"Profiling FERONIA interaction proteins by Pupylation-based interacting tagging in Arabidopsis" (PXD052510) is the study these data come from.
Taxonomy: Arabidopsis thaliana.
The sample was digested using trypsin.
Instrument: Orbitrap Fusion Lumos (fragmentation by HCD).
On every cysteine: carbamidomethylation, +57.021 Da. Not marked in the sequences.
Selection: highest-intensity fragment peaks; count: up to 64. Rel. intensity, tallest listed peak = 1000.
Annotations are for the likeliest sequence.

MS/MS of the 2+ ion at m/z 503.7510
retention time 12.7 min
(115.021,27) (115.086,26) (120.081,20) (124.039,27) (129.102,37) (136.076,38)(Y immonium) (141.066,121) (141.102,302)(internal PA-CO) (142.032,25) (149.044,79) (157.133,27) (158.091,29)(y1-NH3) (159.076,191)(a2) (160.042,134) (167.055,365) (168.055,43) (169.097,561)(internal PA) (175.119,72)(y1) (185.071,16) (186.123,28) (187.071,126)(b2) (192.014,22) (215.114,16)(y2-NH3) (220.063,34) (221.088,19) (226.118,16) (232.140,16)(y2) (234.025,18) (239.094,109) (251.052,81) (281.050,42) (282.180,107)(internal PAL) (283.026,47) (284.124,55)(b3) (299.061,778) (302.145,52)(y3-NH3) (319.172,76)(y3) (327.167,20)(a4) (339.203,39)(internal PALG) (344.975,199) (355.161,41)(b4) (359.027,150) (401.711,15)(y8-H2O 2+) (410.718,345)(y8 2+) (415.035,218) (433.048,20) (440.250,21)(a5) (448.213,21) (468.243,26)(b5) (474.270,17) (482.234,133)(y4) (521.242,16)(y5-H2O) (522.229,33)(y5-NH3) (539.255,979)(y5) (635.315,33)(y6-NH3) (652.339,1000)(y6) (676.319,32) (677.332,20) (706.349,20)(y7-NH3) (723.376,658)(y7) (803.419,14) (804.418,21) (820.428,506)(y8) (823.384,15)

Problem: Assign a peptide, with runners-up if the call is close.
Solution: GEPALGYSGR, probability 99%

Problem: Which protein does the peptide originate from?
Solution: RRM domain-containing protein (C24_LOCUS24044, A0A5S9Y9L8), residues 289 to 298 (other genes whose proteins hold it: 3).

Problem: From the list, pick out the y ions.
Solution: y1, y2, y3, y4, y5, y6, y7 and y8.

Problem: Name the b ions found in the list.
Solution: b2, b3, b4 and b5.

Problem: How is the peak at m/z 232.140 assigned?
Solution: m/z 232.140 = y2; the last 2 residues (GR), charge 1+.